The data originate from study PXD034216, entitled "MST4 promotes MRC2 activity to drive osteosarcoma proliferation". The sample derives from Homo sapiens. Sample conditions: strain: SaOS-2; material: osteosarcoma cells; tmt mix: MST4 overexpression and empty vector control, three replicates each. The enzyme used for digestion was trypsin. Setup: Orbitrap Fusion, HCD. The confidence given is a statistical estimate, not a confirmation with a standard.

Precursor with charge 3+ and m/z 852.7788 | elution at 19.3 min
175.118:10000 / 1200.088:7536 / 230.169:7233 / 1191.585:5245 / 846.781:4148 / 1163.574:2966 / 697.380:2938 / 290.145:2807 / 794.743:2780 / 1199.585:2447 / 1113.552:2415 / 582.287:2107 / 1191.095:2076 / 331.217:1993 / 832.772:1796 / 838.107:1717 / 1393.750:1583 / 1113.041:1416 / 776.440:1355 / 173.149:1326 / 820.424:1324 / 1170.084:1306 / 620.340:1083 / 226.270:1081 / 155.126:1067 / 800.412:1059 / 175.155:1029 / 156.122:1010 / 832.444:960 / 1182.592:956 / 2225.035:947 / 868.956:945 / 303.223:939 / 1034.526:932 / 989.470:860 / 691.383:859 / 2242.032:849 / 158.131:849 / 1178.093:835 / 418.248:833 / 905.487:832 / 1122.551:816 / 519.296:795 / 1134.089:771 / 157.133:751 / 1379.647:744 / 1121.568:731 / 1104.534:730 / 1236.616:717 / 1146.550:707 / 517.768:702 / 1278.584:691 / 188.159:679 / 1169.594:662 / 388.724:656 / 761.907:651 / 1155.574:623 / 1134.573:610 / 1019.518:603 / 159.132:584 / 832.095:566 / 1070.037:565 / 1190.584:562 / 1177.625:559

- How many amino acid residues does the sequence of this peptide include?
  Residue count: 16.

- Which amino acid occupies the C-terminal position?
  Arginine, symbol R.

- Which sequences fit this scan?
  1. (+229.16)-TSTTAEK(+229.16)TDEEEK(+229.16)EDR: secure, 99%

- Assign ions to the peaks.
  175.118 [y1]; 230.169 [tag ion]; 290.145 [y2]; 303.223 [a1]; 331.217 [b1]; 388.724 [y4^2]; 418.248 [b2]; 517.768 [y6^2]; 519.296 [b3]; 582.287 [y7^2]; 620.340 [b4]; 691.383 [b5]; 697.380 [b9^2]; 761.907 [b10^2]; 776.440 [y4]; 820.424 [b6]; 846.781 [p-H2O^3]; 868.956 [y10^2]; 905.487 [y5]; 1019.518 [y13^2]; 1034.526 [y6]; 1070.037 [y14^2]; 1113.552 [y15^2]; 1134.089 [b14^2]; 1146.550 [y7-NH3]; 1163.574 [y7]; 1182.592 [b15-H2O^2]; 1278.584 [y8]; 1379.647 [y9]; 1393.750 [b9]

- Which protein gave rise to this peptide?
  ATP-dependent RNA helicase DDX19A (DDX19A, Q9NUU7), residues 40 to 55.

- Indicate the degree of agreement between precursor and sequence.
  A theoretical m/z of 852.7796 puts the error at -1.0 ppm.

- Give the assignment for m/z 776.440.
  m/z: 776.440 | Ion: y4 | Description: the last 4 residues (KEDR), charge 1+